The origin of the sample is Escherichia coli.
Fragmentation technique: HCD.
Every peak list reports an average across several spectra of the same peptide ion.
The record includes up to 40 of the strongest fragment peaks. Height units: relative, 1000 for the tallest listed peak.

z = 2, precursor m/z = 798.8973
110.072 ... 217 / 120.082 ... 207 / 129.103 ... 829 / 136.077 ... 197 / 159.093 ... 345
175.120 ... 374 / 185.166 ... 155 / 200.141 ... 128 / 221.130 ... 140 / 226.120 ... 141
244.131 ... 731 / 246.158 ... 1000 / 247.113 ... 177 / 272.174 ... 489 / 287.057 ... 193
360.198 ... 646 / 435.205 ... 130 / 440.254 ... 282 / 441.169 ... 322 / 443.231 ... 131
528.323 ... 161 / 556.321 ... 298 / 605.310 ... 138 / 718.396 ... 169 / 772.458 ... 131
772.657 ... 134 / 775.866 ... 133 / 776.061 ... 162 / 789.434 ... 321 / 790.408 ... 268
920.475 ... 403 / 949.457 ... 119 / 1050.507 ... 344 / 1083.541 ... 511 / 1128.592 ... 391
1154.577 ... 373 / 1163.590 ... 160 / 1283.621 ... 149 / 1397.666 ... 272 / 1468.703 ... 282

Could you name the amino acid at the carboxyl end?
R = arginine.

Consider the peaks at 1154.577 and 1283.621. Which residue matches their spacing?
A difference of 129.044 is observed; it matches glutamate (E), residue mass 129.043.

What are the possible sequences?
1. KANEAYMALIMDAR, probability 0.99

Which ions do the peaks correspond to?
136.077: Y immonium; 175.120: y1; 200.141: b2; 246.158: y2; 443.231: b4; 605.310: y5; 718.396: y6; 789.434: y7; 920.475: y8; 1083.541: y9; 1154.577: y10; 1283.621: y11; 1397.666: y12; 1468.703: y13

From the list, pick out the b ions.
b2 and b4.

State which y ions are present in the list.
y1, y2, y5, y6, y7, y8, y9, y10, y11, y12 and y13.

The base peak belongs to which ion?
Ion y2 is the peak at m/z 246.158: the last 2 residues (AR), charge 1+.

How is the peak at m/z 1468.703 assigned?
At m/z 1468.703: y13, corresponding to the last 13 residues (ANEAYMALIMDAR), charge 1+.